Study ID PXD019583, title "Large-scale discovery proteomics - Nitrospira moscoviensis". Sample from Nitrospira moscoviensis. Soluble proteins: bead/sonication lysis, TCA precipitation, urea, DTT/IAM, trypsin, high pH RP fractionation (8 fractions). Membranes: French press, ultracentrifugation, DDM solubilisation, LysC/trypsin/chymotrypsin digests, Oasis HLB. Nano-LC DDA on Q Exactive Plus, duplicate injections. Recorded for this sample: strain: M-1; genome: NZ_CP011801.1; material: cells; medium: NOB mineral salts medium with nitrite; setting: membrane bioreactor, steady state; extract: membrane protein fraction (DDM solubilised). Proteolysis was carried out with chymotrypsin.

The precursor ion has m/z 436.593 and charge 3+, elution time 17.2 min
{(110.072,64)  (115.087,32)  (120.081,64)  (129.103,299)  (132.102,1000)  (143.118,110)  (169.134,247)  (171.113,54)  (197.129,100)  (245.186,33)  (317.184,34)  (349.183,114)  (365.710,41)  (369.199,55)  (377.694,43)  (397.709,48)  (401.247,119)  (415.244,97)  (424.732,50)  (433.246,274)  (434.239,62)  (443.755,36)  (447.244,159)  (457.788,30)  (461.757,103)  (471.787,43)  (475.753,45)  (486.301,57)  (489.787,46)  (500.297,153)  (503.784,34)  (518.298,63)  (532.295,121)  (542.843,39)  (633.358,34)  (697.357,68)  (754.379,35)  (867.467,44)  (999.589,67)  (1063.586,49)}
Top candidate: KHRAGM[+15.9949]PVLGIL (99%)
Calculated mass: 1306.7544 Da
Intensity explained: 55%
Measured neutral mass: 1306.757 Da
Assignments: 110.072 is Imm-H, 132.102 is y1, 143.118 is LG-CO internal, 169.134 is PV-CO internal, 171.113 is LG internal, 197.129 is PV internal, 245.186 is y2, 349.183 is b6²⁺, 397.709 is b7²⁺, 447.244 is b8²⁺, 503.784 is b9²⁺, 532.295 is b10²⁺, 633.358 is b6-CH4SO, 697.357 is b6, 999.589 is b10-CH4SO, 1063.586 is b10